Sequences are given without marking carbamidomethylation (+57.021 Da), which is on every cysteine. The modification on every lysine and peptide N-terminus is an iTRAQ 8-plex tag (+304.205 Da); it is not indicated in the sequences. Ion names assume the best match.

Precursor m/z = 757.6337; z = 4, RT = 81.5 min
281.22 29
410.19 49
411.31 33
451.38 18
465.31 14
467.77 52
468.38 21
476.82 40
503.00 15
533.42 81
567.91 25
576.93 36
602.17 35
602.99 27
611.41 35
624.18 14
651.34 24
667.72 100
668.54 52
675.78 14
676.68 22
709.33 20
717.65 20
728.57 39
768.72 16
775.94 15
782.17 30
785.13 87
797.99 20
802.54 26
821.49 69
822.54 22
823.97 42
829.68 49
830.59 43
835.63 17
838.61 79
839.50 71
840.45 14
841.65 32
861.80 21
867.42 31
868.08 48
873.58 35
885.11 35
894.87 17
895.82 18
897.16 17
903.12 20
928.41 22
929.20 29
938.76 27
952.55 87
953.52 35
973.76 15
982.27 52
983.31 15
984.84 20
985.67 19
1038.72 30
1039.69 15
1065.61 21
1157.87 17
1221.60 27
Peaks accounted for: 709.33 is y6, 717.65 is y9++, 782.17 is y10++, 838.61 is y11++, 894.87 is y12++, 938.76 is y13++, 982.27 is y14++, 1038.72 is y15++, 465.31 is b1, 952.55 is b6, 1065.61 is b7, 797.99 is b12++, 821.49 is b5-H2O, 1221.60 is b9-H2O, 822.54 is b5-H2O M+1, 953.52 is b6 M+1
Possible peptides:
* CSDATLLSSLLEEM(+31.99)KTTLSQC: 85%
Modified residues: dioxidation on M14
Calculated monoisotopic mass: 3026.5071 Da
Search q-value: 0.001
Protein match: AP-3 complex subunit delta-1 (Ap3d1, F7F0K5)
Location: 1184-1204
Order not fixed by the main ion series: S2-L6, E13-K15, T16-C21

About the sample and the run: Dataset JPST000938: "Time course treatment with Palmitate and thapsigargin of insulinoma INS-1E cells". Sample source (organism): Rattus rattus. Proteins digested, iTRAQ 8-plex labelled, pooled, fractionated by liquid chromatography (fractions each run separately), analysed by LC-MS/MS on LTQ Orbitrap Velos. Recorded for this sample: material: INS-1E insulinoma cells; strain: INS-1E. The digest was prepared with trypsin. Spectra were acquired by CID fragmentation; the instrument was LTQ Orbitrap Velos. Fragment tolerance: 0.5 m/z.